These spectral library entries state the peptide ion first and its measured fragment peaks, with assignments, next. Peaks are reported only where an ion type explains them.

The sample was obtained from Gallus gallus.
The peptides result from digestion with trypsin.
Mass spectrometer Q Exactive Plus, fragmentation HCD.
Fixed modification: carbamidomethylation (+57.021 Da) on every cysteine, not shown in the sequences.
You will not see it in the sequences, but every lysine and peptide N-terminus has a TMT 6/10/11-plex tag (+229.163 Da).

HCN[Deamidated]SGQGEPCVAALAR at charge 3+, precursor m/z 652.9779
101.071 120 Imm-Q
102.055 71 Imm-E
110.071 140 Imm-H
175.119 250 y1
187.071 53 internal-GE
230.096 130 internal-PC-CO
230.170 458 whole tag
258.090 174 internal-PC
321.646 193 b3++
356.157 85 b4-H2O++
357.158 89 internal-PCV
359.239 50 y3
365.164 186 b4++
367.228 196 b1
384.667 129 b5-H2O++
393.673 93 b5++
428.198 67 internal-PCVA
429.238 219 y8++
457.702 198 b6++
477.206 71 b7-H2O++
477.703 74 b7-NH3++
486.214 187 b7++
501.313 308 y5
527.252 54 b2
600.386 273 y6
612.320 55 internal-PCVAAL
642.286 215 b3
729.316 114 b4
760.413 251 y7
786.330 168 b5
857.466 999 y8
971.407 62 b7
1043.522 86 y10
1072.466 94 a8
1100.462 155 b8
ID confidence: confident, 99%

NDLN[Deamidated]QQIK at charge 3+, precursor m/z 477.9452
101.071 156 Imm-Q
230.170 635 whole tag
344.211 97 b1
376.275 999 y1
459.239 772 b2
489.358 393 y2
544.327 52 a3
572.322 248 b3
600.391 91 y3-NH3
617.418 103 y3
687.348 388 b4
815.407 79 b5
943.462 40 b6
ID confidence: confident, 99%